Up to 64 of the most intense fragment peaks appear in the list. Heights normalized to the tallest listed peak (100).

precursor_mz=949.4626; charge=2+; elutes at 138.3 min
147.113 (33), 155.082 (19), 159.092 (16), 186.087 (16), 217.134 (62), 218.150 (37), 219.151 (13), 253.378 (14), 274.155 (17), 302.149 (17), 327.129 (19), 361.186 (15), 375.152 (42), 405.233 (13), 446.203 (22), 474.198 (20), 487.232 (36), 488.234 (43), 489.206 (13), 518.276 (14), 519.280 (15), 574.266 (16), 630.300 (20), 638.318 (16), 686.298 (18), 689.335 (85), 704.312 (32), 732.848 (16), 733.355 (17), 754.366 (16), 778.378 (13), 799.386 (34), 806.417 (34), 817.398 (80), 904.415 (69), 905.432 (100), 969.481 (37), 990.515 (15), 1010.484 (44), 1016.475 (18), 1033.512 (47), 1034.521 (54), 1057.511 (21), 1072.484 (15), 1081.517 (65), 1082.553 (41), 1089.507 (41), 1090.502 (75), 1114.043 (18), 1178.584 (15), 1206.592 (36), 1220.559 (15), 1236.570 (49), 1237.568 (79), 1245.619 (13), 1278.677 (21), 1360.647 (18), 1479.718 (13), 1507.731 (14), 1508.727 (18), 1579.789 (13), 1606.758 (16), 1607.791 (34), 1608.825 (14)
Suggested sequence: [Carbamyl]-TTELDTLAAETAASMTTK
Confidence: 40%
Next best: something else, 60%
Precursor neutral mass: 1896.911 Da
Peak labels:
y1	147.113
b3	375.152
b4	488.234
y6	638.318
b6-H2O	686.298
b6	704.312
b7-H2O	799.386
b7	817.398
y10	1010.484
y11	1081.517

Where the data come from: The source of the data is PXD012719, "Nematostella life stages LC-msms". Origin (species): Nematostella vectensis. The sample was digested using trypsin. Recorded with HCD fragmentation (instrument: Q Exactive).